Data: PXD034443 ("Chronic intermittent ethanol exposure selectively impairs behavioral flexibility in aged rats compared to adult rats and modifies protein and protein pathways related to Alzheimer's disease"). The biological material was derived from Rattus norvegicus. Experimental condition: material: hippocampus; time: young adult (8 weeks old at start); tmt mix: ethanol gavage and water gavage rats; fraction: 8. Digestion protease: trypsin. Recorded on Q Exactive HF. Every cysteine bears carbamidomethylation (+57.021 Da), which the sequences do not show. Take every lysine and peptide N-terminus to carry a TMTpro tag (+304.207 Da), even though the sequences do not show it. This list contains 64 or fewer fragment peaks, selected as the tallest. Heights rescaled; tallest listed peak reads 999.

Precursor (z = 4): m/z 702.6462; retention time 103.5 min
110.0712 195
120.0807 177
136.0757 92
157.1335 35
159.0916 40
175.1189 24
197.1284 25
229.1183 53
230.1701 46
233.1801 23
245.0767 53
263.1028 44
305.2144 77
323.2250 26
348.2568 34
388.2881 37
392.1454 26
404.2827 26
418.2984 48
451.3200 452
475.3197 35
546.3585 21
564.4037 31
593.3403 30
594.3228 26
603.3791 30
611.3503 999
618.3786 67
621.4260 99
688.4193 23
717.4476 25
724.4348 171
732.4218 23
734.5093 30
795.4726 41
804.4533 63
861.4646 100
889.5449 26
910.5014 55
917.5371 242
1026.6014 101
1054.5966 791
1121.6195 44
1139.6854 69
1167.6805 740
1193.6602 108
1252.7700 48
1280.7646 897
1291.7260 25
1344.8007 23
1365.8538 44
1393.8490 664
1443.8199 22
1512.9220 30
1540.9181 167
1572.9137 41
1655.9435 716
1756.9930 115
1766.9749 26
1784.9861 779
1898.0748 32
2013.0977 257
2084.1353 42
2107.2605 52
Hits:
1. LGANSGLHIIIFDEIDAICK - near certain
Modifications: only the fixed ones | Precursor mass error: +0.3 ppm | Explained intensity: 88% | Bonds covered: 17 of 19 | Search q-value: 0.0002
Fragment matches: [(110.0712, "imm. H"), (120.0807, "imm. F"), (229.1183, "int ID"), (245.0767, "int DE"), (263.1028, "int FD"), (305.2144, "whole tag"), (392.1454, "int FDE"), (418.2984, "b1"), (451.3200, "y1"), (475.3197, "b2"), (546.3585, "b3"), (593.3403, "y2-H2O"), (594.3228, "y2-NH3"), (611.3503, "y2"), (688.4193, "b11-H2O++"), (724.4348, "y3"), (795.4726, "y4"), (804.4533, "b6"), (889.5449, "a7"), (910.5014, "y5"), (917.5371, "b7"), (1026.6014, "a8"), (1054.5966, "b8"), (1139.6854, "a9"), (1167.6805, "b9"), (1252.7700, "a10"), (1280.7646, "b10"), (1365.8538, "a11"), (1393.8490, "b11"), (1512.9220, "a12"), (1540.9181, "b12"), (1655.9435, "b13"), (1756.9930, "a14"), (1766.9749, "b14-H2O"), (1784.9861, "b14"), (1898.0748, "b15"), (2013.0977, "b16"), (2084.1353, "b17")]